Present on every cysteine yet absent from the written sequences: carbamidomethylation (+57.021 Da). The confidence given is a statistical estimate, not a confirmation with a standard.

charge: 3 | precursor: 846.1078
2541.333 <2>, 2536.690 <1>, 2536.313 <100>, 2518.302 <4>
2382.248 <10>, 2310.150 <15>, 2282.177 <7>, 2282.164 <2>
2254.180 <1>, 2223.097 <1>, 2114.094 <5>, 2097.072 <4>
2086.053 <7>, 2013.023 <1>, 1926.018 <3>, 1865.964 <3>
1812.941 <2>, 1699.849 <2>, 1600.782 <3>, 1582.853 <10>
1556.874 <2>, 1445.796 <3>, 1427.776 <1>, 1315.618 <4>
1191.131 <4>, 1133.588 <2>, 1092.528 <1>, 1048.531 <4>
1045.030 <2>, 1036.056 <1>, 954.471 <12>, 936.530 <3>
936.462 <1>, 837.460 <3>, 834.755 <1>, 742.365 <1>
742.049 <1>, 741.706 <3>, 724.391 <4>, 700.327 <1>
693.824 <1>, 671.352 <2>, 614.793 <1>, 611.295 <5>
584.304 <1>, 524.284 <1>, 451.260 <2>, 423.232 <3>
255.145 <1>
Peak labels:
mz,ion
724.391,y6
837.460,y7 +L
1699.849,b15
1812.941,b16 +L
2536.313,parent
Matches: {"(ac)-PSTFFNLTMAFSLSLLGTLMFR": "toss-up"}
Measured neutral mass: 2535.302 Da

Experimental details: The sample was sourced from Mus musculus. The sample: material: sperm from caudal epididymis; time: 8 weeks old; multiplexed genotypes: Tmem232 knockout and wild type. The enzyme used for digestion was trypsin. Spectra were acquired on timsTOF Pro. Charge deconvolution was applied to those fragments whose charge was readable.